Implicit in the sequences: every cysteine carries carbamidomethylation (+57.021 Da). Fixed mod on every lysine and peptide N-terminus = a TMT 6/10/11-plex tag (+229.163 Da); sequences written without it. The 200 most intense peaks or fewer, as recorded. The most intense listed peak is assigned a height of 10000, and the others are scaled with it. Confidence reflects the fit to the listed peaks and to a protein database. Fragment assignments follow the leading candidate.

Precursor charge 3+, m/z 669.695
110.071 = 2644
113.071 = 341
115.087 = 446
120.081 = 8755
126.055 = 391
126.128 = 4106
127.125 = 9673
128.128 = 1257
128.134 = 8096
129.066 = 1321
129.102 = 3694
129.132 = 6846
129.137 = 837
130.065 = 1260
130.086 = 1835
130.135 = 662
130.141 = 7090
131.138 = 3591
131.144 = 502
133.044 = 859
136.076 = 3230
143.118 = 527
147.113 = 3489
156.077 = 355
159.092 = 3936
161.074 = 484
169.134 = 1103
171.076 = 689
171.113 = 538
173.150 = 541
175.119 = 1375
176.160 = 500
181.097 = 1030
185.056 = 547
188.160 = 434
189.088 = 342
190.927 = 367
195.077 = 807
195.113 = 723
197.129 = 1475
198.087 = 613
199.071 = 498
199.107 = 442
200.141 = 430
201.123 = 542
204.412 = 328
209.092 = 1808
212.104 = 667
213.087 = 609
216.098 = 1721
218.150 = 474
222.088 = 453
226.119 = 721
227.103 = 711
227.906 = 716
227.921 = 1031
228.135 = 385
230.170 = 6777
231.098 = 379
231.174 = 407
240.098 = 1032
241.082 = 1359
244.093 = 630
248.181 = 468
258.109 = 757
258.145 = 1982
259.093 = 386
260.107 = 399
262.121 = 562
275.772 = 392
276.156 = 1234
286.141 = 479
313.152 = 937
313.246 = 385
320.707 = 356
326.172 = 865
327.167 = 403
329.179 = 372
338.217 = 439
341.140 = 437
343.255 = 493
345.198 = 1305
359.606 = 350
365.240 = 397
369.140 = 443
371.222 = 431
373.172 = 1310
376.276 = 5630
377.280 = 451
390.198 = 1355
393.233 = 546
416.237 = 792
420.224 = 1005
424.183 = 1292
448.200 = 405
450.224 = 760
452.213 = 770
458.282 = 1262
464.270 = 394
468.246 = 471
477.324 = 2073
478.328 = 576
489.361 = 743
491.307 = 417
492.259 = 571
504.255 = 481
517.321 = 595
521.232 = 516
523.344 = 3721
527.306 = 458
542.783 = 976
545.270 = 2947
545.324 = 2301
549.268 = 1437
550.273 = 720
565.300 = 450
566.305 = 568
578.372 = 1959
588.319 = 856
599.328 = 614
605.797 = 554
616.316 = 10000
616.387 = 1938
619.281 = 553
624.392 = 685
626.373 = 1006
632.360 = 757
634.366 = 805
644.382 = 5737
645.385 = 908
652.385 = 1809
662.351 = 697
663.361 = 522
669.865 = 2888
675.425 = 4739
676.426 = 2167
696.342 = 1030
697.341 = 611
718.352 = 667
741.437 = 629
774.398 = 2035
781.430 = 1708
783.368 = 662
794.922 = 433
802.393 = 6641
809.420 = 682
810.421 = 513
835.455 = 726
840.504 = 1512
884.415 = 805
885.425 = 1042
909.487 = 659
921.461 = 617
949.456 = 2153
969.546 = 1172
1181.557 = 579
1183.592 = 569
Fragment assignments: y_1 (376.276), y_2 (523.344), y_3 (652.385), y_4 (781.430), y_5 (909.487), b_1 (343.255), b_2 (458.282), b_4 (644.382), b_5 (741.437), b_6 (840.504), b_7 (969.546), b_3-H2O (527.306), b_4-H2O (626.373), a_3 (517.321), a_4 (616.387), PVE internal (326.172), F immonium (120.081), intact tag (230.170), reporter ion (126.128), reporter ion (127.125), reporter ion (128.128), reporter ion (128.134), reporter ion (129.132), reporter ion (129.137), reporter ion (130.135), reporter ion (130.141), reporter ion (131.138), reporter ion (131.144), intact tag 13C (231.174), y_1 13C (377.280), b_4 13C (645.385)
What it could be:
1. LDSVPVEEQEEFK 99%
PTMs: only the fixed ones
Molecular formula: C84[13C]8H145N17[15N]2O30
Calculated monoisotopic mass: 2006.0614 Da
Matched intensity: 40%
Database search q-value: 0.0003
Observed mass: 2006.063 Da

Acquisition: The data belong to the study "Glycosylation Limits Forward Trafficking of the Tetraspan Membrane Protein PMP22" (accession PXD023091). The sample was taken from Homo sapiens. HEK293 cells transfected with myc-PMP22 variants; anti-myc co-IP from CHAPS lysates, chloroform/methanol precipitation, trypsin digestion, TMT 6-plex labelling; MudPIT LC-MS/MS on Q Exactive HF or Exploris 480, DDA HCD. Sample details: strain: HEK293; material: cell lysate; treatment: anti-myc co-immunoprecipitation (PMP22 bait); extract: anti-myc immunoprecipitate; method: TMT 6-plex, MudPIT LC-MS/MS. The digest was prepared with trypsin. These are HCD spectra.